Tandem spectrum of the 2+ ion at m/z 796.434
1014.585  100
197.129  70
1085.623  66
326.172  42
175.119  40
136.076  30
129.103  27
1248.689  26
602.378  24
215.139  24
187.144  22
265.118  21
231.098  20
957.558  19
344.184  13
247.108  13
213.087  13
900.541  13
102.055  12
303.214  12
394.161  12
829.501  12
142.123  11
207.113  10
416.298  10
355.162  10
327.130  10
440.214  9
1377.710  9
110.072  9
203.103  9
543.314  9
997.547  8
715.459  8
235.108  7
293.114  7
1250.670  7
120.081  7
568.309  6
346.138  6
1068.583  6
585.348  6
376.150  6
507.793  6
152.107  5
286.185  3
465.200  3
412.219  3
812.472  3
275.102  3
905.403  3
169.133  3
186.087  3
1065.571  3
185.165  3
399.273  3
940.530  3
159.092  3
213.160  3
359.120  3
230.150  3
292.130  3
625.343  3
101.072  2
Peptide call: LTEYAGGANIWLKR
P(correct): 0.99
Lower-ranked matches: none
PTMs: none
Chemical formula: C73H114N20O20
Calculated monoisotopic mass: 1590.8518 Da
Cleavages seen: 12 of 13
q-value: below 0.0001
Order not shown by the fragments: L1-T2
Annotated peaks: 175.12 is y1, 303.21 is y2, 416.30 is y3, 602.38 is y4, 715.46 is y5, 829.50 is y6, 900.54 is y7, 957.56 is y8, 1014.59 is y9, 507.79 is y9(2+), 1085.62 is y10, 543.31 is y10(2+), 1248.69 is y11, 215.14 is b2, 344.18 is b3, 286.19 is y2-NH3, 399.27 is y3-NH3, 585.35 is y4-NH3, 812.47 is y6-NH3, 940.53 is y8-NH3, 197.13 is b2-H2O, 326.17 is b3-H2O, 187.14 is a2, 186.09 is internal-AN, 203.10 is internal-TE-CO, 207.11 is internal-YA-CO, 213.09 is internal-TE-H2O, 231.10 is internal-TE, 235.11 is internal-YA, 265.12 is internal-EY-CO, 275.10 is internal-EY-H2O, 292.13 is internal-YAG, 293.11 is internal-EY, 376.15 is internal-TEY-H2O, 394.16 is internal-TEY, 465.20 is internal-TEYA, 102.06 is immonium E, 136.08 is immonium Y, 159.09 is immonium W

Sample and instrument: The sample analysed here came from Neurospora crassa. Conditions of this sample: strain: FGSC 2489; genotype: wild type; medium: Vogel's salts, pre-grown on 2% sucrose; treatment: D-galacturonic acid + L-rhamnose; dose: 1 mM each; time: 2 minute. The sample was digested using trypsin. The instrument used was Q Exactive.